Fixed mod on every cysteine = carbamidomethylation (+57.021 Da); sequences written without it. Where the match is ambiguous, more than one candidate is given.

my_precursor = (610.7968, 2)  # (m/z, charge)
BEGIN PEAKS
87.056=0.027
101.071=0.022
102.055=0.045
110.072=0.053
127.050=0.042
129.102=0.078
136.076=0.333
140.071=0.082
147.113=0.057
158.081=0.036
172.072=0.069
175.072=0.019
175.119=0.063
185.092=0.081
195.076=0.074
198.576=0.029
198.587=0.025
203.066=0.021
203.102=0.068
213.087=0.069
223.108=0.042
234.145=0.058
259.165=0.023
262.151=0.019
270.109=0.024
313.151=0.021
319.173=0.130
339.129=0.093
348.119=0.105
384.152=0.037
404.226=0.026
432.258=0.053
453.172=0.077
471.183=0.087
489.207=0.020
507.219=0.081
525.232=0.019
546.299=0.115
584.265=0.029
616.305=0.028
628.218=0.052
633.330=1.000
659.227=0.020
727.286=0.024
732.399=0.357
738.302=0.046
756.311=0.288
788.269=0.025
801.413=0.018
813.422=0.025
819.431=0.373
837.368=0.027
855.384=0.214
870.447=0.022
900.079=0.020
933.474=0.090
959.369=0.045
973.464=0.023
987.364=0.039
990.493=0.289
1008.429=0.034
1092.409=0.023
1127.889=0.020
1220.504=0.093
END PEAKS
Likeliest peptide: ETGNSVSNLGSR (0.99)
Modified residues: none
Chemical formula: C47H81N17O21
Calculated mass: 1219.5793 Da
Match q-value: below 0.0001
Source protein: Macro domain-containing protein (G4V946)
Taxon: Schistosoma mansoni
Measured neutral mass: 1219.579 Da
Fragment matches:
BEGIN PEAKS
87.056=0.027 = immonium N
101.071=0.022 = n/a
102.055=0.045 = a1
110.072=0.053 = n/a
127.050=0.042 = n/a
129.102=0.078 = n/a
136.076=0.333 = n/a
140.071=0.082 = n/a
147.113=0.057 = n/a
158.081=0.036 = n/a
172.072=0.069 = internal GN
175.072=0.019 = n/a
175.119=0.063 = y1
185.092=0.081 = n/a
195.076=0.074 = n/a
198.576=0.029 = n/a
198.587=0.025 = n/a
203.066=0.021 = n/a
203.102=0.068 = a2
213.087=0.069 = b2-H2O
223.108=0.042 = n/a
234.145=0.058 = n/a
259.165=0.023 = n/a
262.151=0.019 = y2
270.109=0.024 = b3-H2O
313.151=0.021 = n/a
319.173=0.130 = y3
339.129=0.093 = n/a
348.119=0.105 = n/a
384.152=0.037 = b4-H2O
404.226=0.026 = n/a
432.258=0.053 = y4
453.172=0.077 = n/a
471.183=0.087 = b5-H2O
489.207=0.020 = n/a
507.219=0.081 = n/a
525.232=0.019 = n/a
546.299=0.115 = y5
584.265=0.029 = n/a
616.305=0.028 = y6-NH3
628.218=0.052 = n/a
633.330=1.000 = y6
659.227=0.020 = n/a
727.286=0.024 = n/a
732.399=0.357 = y7
738.302=0.046 = n/a
756.311=0.288 = n/a
788.269=0.025 = n/a
801.413=0.018 = y8-H2O
813.422=0.025 = n/a
819.431=0.373 = y8
837.368=0.027 = n/a
855.384=0.214 = n/a
870.447=0.022 = n/a
900.079=0.020 = n/a
933.474=0.090 = y9
959.369=0.045 = n/a
973.464=0.023 = y10-NH3
987.364=0.039 = n/a
990.493=0.289 = y10
1008.429=0.034 = n/a
1092.409=0.023 = n/a
1127.889=0.020 = n/a
1220.504=0.093 = n/a
END PEAKS

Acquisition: The analysed material came from Schistosoma mansoni. Sample conditions: material: esophageal fragment; time: adult, 45 days after mouse infection. Proteins were subjected to digestion with trypsin.